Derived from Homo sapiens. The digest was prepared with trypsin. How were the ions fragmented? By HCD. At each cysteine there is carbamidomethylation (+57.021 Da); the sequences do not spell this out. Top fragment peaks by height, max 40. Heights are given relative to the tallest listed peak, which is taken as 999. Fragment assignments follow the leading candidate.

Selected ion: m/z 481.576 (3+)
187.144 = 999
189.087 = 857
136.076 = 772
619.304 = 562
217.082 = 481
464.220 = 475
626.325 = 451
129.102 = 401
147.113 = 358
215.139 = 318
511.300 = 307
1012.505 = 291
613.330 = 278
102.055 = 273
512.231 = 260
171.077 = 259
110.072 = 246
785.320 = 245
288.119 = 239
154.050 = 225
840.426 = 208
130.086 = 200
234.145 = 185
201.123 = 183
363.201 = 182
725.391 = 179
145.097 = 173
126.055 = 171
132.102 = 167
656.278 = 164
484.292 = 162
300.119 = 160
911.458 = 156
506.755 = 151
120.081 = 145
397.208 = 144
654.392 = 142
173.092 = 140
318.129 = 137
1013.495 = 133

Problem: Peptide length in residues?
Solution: Residue count: 13.

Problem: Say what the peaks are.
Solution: 147.113 y(1) +K, 511.300 y(4) +HNL, 626.325 y(5) +N[+0.9840], 725.391 y(6) +V, 363.201 y(6)++, 840.426 y(7) +D, 911.458 y(8) +A, 1012.505 y(9) +T, 506.755 y(9)++, 217.082 b(2) +SE, 318.129 b(3) +T, 129.102 y(1)-H2O, 130.086 y(1)-NH3, 300.119 b(3)-H2O, 189.087 a(2), 288.119 int TAD, 102.055 E immonium, 110.072 H immonium

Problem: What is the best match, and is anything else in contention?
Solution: SETITADVN[+0.9840]HNLK [0.95]